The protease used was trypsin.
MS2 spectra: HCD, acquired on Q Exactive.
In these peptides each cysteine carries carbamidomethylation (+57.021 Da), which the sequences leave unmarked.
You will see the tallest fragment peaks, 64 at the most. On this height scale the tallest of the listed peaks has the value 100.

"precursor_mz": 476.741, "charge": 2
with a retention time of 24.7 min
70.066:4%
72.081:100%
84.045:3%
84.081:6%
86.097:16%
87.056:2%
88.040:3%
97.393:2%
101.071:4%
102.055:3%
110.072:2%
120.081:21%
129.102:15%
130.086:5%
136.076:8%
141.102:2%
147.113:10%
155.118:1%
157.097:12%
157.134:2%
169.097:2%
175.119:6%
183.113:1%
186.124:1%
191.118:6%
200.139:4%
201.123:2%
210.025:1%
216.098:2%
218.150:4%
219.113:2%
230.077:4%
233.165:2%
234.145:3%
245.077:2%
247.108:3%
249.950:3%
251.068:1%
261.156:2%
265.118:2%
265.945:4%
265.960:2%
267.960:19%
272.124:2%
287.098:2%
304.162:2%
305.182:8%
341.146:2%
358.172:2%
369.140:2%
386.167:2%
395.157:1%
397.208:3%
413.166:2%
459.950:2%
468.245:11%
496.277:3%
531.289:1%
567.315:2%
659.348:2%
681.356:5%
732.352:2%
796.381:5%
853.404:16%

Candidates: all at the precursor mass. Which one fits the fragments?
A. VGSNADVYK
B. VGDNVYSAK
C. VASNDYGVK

Candidate B.

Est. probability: 0.99
Peak annotations: 147.113 -> y1; 218.150 -> y2; 305.182 -> y3; 468.245 -> y4; 567.315 -> y5; 681.356 -> y6; 796.381 -> y7; 853.404 -> y8; 157.097 -> b2; 272.124 -> b3; 386.167 -> b4; 130.086 -> y1-NH3; 200.139 -> y2-H2O; 201.123 -> y2-NH3; 369.140 -> b4-NH3; 129.102 -> a2; 358.172 -> a4; 230.077 -> internal DN; 287.098 -> internal GDN; 72.081 -> immonium V; 84.081 -> immonium K-NH3; 87.056 -> immonium N; 88.040 -> immonium D; 136.076 -> immonium Y